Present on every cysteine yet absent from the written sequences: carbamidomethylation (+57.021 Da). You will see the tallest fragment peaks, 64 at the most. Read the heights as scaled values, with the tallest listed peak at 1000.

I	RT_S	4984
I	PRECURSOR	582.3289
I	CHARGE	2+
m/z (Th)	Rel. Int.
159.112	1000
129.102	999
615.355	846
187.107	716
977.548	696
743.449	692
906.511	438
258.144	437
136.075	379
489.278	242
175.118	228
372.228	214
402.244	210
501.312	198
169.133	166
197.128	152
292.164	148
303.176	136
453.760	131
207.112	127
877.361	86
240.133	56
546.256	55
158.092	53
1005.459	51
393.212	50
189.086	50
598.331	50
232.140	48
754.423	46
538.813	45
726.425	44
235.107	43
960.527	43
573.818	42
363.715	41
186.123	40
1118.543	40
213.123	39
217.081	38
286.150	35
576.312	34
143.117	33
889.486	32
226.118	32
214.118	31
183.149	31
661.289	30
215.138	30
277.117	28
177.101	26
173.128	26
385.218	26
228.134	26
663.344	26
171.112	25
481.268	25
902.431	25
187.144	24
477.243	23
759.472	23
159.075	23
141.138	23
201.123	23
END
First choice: SVAYKNVVGAR
Confidence in the match: almost certain, 99%
Modified residues: none | Monoisotopic mass: 1162.6459 Da | Observed mass: 1162.643 Da | Termini: one end was not made by the enzyme | Order not fixed by the main ion series: G9-A10
Peak annotations: 159.112 -> a2 | 615.355 -> y6 | 187.107 -> b2 | 977.548 -> y9 | 743.449 -> y7 | 906.511 -> y8 | 258.144 -> b3 | 136.075 -> imm. Y | 489.278 -> y9^2+ | 175.118 -> y1 | 372.228 -> y7^2+ | 402.244 -> y4 | 501.312 -> y5 | 292.164 -> internal-YK | 303.176 -> y3 | 453.760 -> y8^2+ | 207.112 -> internal-AY-CO | 240.133 -> b3-H2O | 158.092 -> y1-NH3 | 598.331 -> y6-NH3 | 538.813 -> y10^2+ | 726.425 -> y7-NH3 | 235.107 -> internal-AY | 960.527 -> y9-NH3 | 573.818 -> p-NH3^2+ | 363.715 -> y7-NH3^2+ | 186.123 -> internal-NV-CO | 286.150 -> y3-NH3 | 143.117 -> internal-VA-CO | 889.486 -> y8-NH3 | 214.118 -> internal-NV | 385.218 -> y4-NH3 | 228.134 -> internal-VGA | 663.344 -> b6 | 171.112 -> internal-VA | 477.243 -> internal-AYKN

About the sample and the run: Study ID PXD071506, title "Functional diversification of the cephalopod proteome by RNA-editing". Organisms in this study: Homo sapiens and Doryteuthis pealeii. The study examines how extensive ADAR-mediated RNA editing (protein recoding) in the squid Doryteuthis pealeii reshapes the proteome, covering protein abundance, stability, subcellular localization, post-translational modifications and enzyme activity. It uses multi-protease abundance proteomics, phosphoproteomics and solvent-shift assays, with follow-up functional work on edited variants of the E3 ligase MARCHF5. For digestion, trypsin was used. The mass spectrometer used was Orbitrap Exploris 480, with HCD as the fragmentation method.